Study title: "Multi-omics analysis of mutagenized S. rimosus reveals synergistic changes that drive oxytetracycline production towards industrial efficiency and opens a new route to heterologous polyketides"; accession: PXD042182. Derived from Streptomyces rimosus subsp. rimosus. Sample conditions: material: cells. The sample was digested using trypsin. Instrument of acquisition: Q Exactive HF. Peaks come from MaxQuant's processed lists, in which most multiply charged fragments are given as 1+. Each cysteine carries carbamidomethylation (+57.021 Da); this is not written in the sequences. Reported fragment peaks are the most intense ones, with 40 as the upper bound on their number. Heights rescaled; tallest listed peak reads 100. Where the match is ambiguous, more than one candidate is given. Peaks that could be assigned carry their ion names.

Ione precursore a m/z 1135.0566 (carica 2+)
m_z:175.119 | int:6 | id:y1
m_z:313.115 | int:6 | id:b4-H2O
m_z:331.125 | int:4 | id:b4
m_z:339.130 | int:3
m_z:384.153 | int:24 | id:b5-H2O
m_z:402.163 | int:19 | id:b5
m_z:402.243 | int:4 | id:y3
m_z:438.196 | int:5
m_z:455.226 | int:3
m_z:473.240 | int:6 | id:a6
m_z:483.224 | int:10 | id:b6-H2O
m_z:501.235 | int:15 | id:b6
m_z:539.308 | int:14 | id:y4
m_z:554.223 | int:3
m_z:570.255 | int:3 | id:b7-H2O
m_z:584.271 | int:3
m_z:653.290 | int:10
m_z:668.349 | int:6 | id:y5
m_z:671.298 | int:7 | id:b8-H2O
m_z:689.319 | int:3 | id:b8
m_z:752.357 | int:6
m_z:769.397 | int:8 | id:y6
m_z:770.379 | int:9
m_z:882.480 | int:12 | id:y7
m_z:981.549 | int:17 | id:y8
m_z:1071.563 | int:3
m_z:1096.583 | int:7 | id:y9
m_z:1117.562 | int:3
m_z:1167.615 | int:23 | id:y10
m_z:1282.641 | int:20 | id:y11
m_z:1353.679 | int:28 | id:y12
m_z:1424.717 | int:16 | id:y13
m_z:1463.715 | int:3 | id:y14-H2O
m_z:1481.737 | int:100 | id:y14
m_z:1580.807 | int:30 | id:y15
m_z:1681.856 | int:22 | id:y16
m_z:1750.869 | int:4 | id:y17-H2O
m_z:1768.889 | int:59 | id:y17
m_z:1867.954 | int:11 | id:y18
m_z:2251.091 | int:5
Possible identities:
* DGGTAVSTVGAADADVLTEHNLR | 0.99
PTMs: none | Elemental formula: C93H153N29O37 | Precursor mass error: +0.2 ppm | Intensity explained: 91% | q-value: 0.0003 | Protein match: Zinc-type alcohol dehydrogenase-like protein (SRIMR7_20335, A0ABY3Z2K5) | Taxon: Streptomyces rimosus | Measured neutral mass: 2268.099 Da